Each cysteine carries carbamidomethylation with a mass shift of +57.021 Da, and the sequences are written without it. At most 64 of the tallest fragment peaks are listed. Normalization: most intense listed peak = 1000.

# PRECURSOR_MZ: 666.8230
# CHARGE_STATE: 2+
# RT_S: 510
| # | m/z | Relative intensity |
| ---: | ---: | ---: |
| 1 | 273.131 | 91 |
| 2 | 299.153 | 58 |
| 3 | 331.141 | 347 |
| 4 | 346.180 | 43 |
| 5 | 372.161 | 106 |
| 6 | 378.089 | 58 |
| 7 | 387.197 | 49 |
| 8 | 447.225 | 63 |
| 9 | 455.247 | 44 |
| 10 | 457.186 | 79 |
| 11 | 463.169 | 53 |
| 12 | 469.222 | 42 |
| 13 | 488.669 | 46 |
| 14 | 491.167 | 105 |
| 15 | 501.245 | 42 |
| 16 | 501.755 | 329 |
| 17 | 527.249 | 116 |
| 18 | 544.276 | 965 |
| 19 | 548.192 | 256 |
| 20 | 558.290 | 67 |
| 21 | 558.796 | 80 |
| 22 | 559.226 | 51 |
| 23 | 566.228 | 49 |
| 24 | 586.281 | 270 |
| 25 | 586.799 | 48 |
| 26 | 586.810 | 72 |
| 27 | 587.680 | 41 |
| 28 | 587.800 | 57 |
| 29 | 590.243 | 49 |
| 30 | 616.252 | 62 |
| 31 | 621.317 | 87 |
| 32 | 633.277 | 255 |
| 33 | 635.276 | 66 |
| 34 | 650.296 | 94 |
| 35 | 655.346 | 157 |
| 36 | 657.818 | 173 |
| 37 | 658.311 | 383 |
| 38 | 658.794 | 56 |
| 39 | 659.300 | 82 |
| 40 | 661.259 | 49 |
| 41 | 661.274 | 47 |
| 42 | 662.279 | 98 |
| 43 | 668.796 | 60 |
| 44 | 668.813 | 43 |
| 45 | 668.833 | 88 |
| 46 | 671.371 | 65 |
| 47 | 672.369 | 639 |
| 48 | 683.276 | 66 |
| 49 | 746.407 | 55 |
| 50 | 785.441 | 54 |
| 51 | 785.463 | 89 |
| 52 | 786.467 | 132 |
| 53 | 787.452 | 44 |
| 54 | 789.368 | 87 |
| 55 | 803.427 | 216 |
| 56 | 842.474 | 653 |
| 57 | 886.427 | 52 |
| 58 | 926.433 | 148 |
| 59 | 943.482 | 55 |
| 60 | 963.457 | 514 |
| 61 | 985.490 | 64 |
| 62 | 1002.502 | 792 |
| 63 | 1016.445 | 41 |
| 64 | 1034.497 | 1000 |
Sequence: CGICGLKPTGNR (prob. 0.99)
Theoretical neutral mass: 1331.6438 Da
Precursor mass error: -9.3 ppm
Bonds covered: 9 of 11
Measured neutral mass: 1331.631 Da
Specificity: one end was not made by the enzyme
Annotated peaks:
  331.14 b3
  346.18 y3
  447.23 y4
  491.17 b4
  501.76 y9²⁺
  527.25 y5-NH3
  544.28 y5
  548.19 b5
  558.29 y10²⁺
  558.80 y10²⁺ 13C
  586.81 y11²⁺
  633.28 a6
  655.35 y6-NH3
  657.82 parent-H2O²⁺
  658.31 parent-NH3²⁺
  661.27 b6
  672.37 y6
  785.46 y7
  789.37 b7
  842.47 y8
  886.43 b8
  985.49 y9-NH3
  1002.50 y9

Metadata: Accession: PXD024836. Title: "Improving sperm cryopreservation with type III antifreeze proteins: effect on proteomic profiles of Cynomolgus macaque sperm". Conditions of this sample: organism: Macaca fascicularis; material: sperm. Peptides were produced with trypsin as the protease. Instrument for these spectra: timsTOF Pro.